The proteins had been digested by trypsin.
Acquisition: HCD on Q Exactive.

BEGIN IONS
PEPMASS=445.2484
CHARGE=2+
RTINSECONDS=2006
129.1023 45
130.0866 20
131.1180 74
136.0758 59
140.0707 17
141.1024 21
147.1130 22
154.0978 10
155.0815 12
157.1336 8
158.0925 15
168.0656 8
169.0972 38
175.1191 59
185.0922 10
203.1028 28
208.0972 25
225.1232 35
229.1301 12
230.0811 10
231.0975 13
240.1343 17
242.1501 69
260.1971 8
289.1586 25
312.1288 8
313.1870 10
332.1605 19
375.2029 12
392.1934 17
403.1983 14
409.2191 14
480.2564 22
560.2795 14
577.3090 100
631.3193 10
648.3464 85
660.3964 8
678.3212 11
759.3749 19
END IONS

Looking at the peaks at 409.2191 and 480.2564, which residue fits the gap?
Observed difference: 71.0373. Matching residue: alanine (A). Residue mass: 71.0371.

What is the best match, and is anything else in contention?
LQAPAYAR (99%)

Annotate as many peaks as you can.
- y5, 577.3090
- y6, 648.3464
- b2, 242.1501
- immonium Y, 136.0758
- y1, 175.1191
- internal AP, 169.0972
- b2-NH3, 225.1232
- y5++, 289.1586
- y4, 480.2564
- internal AP-CO, 141.1024
- internal PAY, 332.1605
- y7-NH3, 759.3749
- y3-NH3, 392.1934
- internal APA, 240.1343
- y1-NH3, 158.0925
- y3, 409.2191
- y5-NH3, 560.2795
- internal APAY, 403.1983
- y2-NH3, 229.1301
- y6-NH3, 631.3193
- b3, 313.1870